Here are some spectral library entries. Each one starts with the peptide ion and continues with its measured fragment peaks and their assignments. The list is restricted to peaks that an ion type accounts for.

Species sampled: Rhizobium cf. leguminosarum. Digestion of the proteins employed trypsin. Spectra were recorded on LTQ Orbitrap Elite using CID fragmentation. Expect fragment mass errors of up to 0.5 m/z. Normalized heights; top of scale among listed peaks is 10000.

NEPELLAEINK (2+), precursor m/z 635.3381
1027.39 ... 3784 = y9 isotope
1026.39 ... 10000 = y9
1008.31 ... 2262 = y9-H2O
896.21 ... 331 = b8
878.27 ... 602 = b8-H2O
800.41 ... 457 = y7
767.20 ... 781 = b7
696.18 ... 1134 = b6
687.21 ... 1141 = y6
626.07 ... 1242 = precursor-H2O²⁺
583.10 ... 734 = b5
578.19 ... 519 = y10²⁺
575.18 ... 470 = y5 isotope
574.12 ... 1975 = y5
513.71 ... 9902 = y9²⁺
503.10 ... 861 = y4
486.02 ... 392 = y4-NH3
470.02 ... 340 = b4
260.92 ... 901 = y2
243.84 ... 2559 = b2
225.85 ... 1183 = b2-H2O
Assignment confidence: 99%

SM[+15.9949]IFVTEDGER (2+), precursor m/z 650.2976
1066.36 ... 3140 = y9 isotope
1065.38 ... 5957 = y9
953.30 ... 2979 = y8 isotope
952.29 ... 7993 = y8
939.35 ... 621 = b8
824.27 ... 554 = b7
805.20 ... 5308 = y7
707.18 ... 2732 = y6 isotope
706.18 ... 10000 = y6
695.14 ... 792 = b6
677.12 ... 586 = b6-H2O
641.09 ... 1858 = precursor-H2O²⁺
606.14 ... 649 = y5 isotope
605.11 ... 2318 = y5
595.08 ... 1458 = b5 isotope
594.15 ... 4688 = b5
577.03 ... 563 = b5-H2O isotope
576.15 ... 1572 = b5-H2O
566.20 ... 886 = a5
495.02 ... 2131 = b4
476.09 ... 1582 = y4
467.05 ... 764 = a4
361.08 ... 636 = y3
347.98 ... 3574 = b3
329.97 ... 412 = b3-H2O
234.82 ... 2849 = b2
Assignment confidence: 99%